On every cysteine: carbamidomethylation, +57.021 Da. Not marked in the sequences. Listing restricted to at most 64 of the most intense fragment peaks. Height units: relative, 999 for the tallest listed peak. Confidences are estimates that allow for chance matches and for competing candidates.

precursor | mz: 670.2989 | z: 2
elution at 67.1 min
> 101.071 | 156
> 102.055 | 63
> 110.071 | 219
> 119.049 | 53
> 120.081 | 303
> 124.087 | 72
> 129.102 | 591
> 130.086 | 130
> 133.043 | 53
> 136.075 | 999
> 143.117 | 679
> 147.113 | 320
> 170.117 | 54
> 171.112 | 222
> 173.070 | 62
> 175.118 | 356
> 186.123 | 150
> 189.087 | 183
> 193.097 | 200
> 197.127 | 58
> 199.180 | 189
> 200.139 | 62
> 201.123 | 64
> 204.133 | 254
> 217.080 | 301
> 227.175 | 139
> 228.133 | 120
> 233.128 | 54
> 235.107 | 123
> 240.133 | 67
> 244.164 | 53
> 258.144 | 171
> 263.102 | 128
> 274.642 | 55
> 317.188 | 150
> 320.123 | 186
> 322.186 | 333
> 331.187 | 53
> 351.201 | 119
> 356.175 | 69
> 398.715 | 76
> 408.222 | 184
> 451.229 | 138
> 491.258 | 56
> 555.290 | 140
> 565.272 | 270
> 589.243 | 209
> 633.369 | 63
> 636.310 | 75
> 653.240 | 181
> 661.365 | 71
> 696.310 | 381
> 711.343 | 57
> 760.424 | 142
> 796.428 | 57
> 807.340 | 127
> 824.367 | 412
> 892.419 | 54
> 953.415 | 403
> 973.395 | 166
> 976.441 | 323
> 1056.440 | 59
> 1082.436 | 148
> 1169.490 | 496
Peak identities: 175.118 y1+ +R, 322.186 y2+ +F, 451.229 y3+ +E, 565.272 y4+ +N, 696.310 y5+ +M, 824.367 y6+ +Q, 953.415 y7+ +E, 1169.490 y9+ +SE, 171.112 b2+ +GI, 258.144 b3+ +S, 807.340 y6-NH3+, 240.133 b3-H2O+, 143.117 a2+, 101.071 imm. Q, 102.055 imm. E, 120.081 imm. F
Proposed peptides:
* GISEEQMNEFR - 99%
PTMs: none | Chemical formula: C55H86N16O21S | Share of listed intensity explained: 38% | Bonds covered: 9 of 10 | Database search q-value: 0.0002 | Taxon: Mytilus edulis | Measured neutral mass: 1338.583 Da | Order not fixed by the main ion series: G1-I2

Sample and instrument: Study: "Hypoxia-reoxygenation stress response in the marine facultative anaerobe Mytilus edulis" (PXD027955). The biological material was derived from Mytilus edulis. The sample: material: digestive gland mitochondria; extract: phosphoprotein enrichment; treatment: hypoxia-reoxygenation (10 min anoxia, 15 min reoxygenation). The proteins underwent trypsin digestion. Spectrometer: Q Exactive.